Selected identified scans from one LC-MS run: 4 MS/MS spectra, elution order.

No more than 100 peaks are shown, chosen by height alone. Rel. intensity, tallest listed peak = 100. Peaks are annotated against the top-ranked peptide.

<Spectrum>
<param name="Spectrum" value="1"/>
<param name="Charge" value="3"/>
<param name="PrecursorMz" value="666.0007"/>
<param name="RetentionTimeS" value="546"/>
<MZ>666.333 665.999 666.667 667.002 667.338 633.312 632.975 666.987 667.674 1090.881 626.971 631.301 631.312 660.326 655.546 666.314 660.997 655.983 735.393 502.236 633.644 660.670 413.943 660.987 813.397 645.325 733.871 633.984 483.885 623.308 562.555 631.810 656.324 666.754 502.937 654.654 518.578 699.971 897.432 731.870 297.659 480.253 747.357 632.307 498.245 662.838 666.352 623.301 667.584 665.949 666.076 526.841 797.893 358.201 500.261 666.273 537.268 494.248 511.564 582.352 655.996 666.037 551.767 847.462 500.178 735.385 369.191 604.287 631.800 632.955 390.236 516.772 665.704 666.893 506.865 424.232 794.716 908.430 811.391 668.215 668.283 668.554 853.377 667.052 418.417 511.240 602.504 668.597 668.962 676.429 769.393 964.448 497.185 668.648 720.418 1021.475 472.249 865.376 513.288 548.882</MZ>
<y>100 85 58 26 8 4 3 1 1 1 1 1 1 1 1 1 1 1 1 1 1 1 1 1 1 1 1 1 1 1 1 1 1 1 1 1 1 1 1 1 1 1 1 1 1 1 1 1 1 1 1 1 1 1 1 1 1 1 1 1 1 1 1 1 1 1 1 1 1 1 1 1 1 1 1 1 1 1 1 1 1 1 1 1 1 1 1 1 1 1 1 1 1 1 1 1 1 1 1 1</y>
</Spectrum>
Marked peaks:
* 735.39 = y6
* 964.45 = y9
* 1021.48 = y10
* 511.24 = y10²⁺
* 847.46 = b7
* 424.23 = b7²⁺
* 516.77 = b9²⁺
* 631.30 = b12²⁺
* 747.36 = b14²⁺
* 811.39 = b15²⁺
* 502.24 = y10-H2O²⁺
* 853.38 = b16-NH3²⁺
* 660.33 = prec-NH3³⁺
* 666.00 = prec³⁺
* 631.80 = b12²⁺+i
* 632.31 = b12²⁺+2i
Candidates, best first:
  SQRRVYGQGGGDMTQTRV: highly likely, 90%

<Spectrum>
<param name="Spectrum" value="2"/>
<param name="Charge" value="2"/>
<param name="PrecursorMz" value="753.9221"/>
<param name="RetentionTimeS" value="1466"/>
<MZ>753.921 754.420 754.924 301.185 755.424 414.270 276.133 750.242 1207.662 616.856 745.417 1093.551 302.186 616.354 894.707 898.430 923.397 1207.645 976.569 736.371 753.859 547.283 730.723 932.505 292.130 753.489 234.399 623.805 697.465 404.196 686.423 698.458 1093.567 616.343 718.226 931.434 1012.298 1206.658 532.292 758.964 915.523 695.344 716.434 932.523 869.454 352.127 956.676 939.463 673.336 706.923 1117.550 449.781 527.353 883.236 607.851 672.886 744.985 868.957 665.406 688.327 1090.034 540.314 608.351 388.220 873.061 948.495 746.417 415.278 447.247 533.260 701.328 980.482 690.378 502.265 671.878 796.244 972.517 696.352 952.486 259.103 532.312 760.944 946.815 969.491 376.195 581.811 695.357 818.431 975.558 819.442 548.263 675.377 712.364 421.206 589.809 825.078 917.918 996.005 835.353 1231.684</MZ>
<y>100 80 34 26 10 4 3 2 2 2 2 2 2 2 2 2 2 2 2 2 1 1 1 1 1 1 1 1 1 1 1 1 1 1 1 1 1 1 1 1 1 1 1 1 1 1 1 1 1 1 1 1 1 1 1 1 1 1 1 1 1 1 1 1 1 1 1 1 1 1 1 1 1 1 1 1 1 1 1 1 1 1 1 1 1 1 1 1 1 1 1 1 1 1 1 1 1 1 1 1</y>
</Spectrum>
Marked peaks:
* 301.19 = y3
* 414.27 = y4
* 527.35 = y5
* 697.47 = y7
* 975.56 = y9
* 1231.68 = y11
* 616.35 = y11²⁺
* 276.13 = b2
* 404.20 = b3
* 532.29 = b4
* 695.36 = b5
* 980.48 = b8
* 1093.57 = b9
* 547.28 = b9²⁺
* 1206.66 = b10
* 607.85 = y11-NH3²⁺
* 671.88 = y12-NH3²⁺
* 259.10 = b2-NH3
* 376.20 = a3
* 952.49 = a8
* 745.42 = prec-NH3²⁺
* 753.92 = prec²⁺
* 302.19 = y3+i
* 608.35 = y11-NH3²⁺+i
* 616.86 = y11²⁺+i
* 754.42 = prec²⁺+i
* 754.92 = prec²⁺+2i
* 755.42 = prec²⁺+3i
Candidates, best first:
  FQQKYDGIILPGK: almost certain, 99%

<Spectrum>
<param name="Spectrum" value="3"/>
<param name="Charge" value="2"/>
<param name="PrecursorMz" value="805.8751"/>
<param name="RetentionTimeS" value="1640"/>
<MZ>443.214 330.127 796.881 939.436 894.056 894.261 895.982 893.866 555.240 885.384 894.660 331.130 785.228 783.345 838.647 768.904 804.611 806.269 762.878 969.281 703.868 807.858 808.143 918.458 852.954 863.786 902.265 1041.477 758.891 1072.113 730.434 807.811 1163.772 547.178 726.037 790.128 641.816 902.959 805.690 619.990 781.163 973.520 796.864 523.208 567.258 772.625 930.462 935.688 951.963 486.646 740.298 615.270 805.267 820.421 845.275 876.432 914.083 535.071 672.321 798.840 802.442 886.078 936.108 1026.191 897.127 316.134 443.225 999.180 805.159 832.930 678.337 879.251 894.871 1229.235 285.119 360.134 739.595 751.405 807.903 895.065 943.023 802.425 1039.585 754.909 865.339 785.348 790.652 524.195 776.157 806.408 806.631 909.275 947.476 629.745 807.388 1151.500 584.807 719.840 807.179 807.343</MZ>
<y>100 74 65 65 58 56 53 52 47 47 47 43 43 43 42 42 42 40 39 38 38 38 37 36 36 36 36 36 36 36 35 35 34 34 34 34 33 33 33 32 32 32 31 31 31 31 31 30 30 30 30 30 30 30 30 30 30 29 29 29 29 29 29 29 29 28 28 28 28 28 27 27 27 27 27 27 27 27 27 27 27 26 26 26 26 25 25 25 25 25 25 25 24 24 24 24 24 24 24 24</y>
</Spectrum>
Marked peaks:
* 783.35 = y7
* 939.44 = y9
* 330.13 = b3
* 443.21 = b4
* 672.32 = b6
* 1151.50 = y11-NH3
* 796.86 = prec-H2O²⁺
Candidates, best first:
  DDVIQTGVDNPGHPF: highly likely, 90%

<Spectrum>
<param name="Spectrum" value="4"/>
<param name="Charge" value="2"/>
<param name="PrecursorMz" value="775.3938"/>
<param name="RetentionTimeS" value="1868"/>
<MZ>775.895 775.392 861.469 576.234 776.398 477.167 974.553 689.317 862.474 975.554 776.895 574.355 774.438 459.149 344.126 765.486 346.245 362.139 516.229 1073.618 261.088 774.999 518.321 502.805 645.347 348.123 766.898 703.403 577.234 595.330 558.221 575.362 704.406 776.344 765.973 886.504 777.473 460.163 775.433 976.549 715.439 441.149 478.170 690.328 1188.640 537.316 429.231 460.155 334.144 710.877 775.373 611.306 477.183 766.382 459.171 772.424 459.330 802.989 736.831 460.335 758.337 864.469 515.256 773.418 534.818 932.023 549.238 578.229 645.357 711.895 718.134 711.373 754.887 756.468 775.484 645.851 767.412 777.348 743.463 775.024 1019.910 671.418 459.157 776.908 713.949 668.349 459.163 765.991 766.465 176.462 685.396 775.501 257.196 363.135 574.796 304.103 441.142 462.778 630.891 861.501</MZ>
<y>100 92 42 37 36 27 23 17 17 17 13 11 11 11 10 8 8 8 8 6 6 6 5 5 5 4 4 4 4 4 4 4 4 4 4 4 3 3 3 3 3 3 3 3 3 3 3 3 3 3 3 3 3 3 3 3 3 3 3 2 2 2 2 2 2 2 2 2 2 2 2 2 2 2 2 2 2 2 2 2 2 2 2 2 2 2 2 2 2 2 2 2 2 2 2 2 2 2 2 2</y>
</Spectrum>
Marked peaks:
* 346.25 = y3
* 459.33 = y4
* 574.36 = y5
* 703.40 = y6
* 861.47 = y8
* 974.55 = y9
* 1073.62 = y10
* 537.32 = y10²⁺
* 1188.64 = y11
* 645.35 = y12²⁺
* 710.88 = y13²⁺
* 261.09 = b2
* 362.14 = b3
* 477.17 = b4
* 576.23 = b5
* 689.32 = b6
* 685.40 = y6-H2O
* 344.13 = b3-H2O
* 459.16 = b4-H2O
* 558.22 = b5-H2O
* 758.34 = b7-H2O
* 334.14 = a3
* 766.38 = prec-H2O²⁺
* 775.39 = prec²⁺
* 257.20 = int. KK
* 348.12 = int. MTD
* 429.23 = int. TDVL
* 478.17 = b4+i
* 575.36 = y5+i
* 577.23 = b5+i
* 645.85 = y12²⁺+i
* 704.41 = y6+i
* 711.37 = y13²⁺+i
* 862.47 = y8+i
* 975.55 = y9+i
* 976.55 = y9+2i
Candidates, best first:
  (ac)-SMTDVLSAEDIKKA: almost certain, 99%

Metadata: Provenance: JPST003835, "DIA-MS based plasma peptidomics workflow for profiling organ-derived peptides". The sample derives from Mus musculus. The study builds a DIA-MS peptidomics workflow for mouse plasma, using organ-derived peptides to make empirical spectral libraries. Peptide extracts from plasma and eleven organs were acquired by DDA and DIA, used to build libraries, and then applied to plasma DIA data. Sample details: material: muscle; extract: endogenous peptide extract. These peptides were analyzed without prior protease digestion. The instrument in this experiment was timsTOF HT.